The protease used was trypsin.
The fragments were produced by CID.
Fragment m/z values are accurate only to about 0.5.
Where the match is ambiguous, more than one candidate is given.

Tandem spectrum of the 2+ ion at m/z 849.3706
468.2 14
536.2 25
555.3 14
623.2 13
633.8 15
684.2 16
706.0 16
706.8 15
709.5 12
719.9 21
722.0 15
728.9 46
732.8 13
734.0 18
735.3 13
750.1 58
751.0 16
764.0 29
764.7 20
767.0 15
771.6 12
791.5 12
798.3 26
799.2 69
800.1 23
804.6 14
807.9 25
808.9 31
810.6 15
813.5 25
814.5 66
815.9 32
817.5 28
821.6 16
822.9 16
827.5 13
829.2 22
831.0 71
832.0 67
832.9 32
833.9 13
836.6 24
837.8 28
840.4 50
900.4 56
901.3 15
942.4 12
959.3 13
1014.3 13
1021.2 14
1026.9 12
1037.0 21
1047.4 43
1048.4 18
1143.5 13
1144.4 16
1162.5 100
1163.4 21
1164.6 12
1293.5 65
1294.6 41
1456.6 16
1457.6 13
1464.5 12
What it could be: {"GIAYMDFTDESSFSK": 0.99}
Modifications: none; Precursor mass error: -1.4 ppm; Cleavages seen: 10 of 14; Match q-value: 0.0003; Order taken from the database: G1-A3, S12-F13, S14-K15
Assignments: 1162.5 -> y10 | 799.2 -> y7 | 1293.5 -> y11 | 900.4 -> y8 | 840.4 -> precursor-18^2 | 728.9 -> y12^2 | 1047.4 -> y9 | 1294.6 -> y11 iso1 | 798.3 -> b7 | 536.2 -> b5 | 800.1 -> y7 iso1 | 1163.4 -> y10 iso1 | 1048.4 -> y9 iso1 | 684.2 -> y6 | 1144.4 -> y10-18 | 1456.6 -> y12 | 901.3 -> y8 iso1 | 468.2 -> y4 | 555.3 -> y5 | 623.2 -> a6 | 1143.5 -> b10 | 1014.3 -> b9 | 1457.6 -> y12 iso1 | 1464.5 -> b13